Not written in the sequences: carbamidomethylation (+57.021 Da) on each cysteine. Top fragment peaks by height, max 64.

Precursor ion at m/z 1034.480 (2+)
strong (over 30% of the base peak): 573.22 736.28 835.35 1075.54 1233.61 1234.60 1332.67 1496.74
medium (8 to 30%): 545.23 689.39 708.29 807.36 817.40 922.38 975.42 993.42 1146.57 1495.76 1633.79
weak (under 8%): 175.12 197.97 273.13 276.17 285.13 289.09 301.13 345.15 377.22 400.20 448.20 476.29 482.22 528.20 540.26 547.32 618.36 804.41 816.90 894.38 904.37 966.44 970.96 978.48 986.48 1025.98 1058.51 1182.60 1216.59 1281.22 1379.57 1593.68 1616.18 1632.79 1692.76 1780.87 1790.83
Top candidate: AGCFHYVSAPSSDAAAVTTR
Match probability: 0.99
Mods: only the fixed ones | Calculated monoisotopic mass: 2066.9480 Da | Bonds covered: 15 of 19 | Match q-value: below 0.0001 | Source protein: Aspartate aminotransferase (SMACR_01203, A0A8S8ZXZ0) | Protein's organism: Sordaria macrospora | Observed mass: 2066.945 Da | Residues whose order the peaks leave open: A1-C3, S11-D13
Annotation: 175.12 [y(1)] | 273.13 [int(HY-CO)] | 276.17 [y(2)] | 285.13 [int(FH)] | 289.09 [b(3)] | 301.13 [int(HY)] | 377.22 [y(3)] | 400.20 [int(HYV)] | 448.20 [int(FHY)] | 476.29 [y(4)] | 545.23 [a(5)] | 547.32 [y(5)] | 573.22 [b(5)] | 618.36 [y(6)] | 689.39 [y(7)] | 708.29 [a(6)] | 736.28 [b(6)] | 807.36 [a(7)] | 816.90 [y(16)(2+)] | 835.35 [b(7)] | 904.37 [b(8)-H2O] | 922.38 [b(8)] | 975.42 [b(9)-H2O] | 978.48 [y(10)] | 993.42 [b(9)] | 1025.98 [prec-NH3(2+)] | 1058.51 [y(11)-NH3] | 1075.54 [y(11)] | 1146.57 [y(12)] | 1216.59 [y(13)-NH3] | 1233.61 [y(13)] | 1332.67 [y(14)] | 1379.57 [b(13)] | 1632.79 [y(16)]

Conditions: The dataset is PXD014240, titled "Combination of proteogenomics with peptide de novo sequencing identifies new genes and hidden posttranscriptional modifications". Sample origin: Sordaria macrospora. Sample conditions: strain: R19027 (wild type); genotype: wild type; genome: PRJNA391581; material: mycelium; time: 7 days; medium: BMM liquid medium; method: trypsin digestion, pH 8. Digested with trypsin.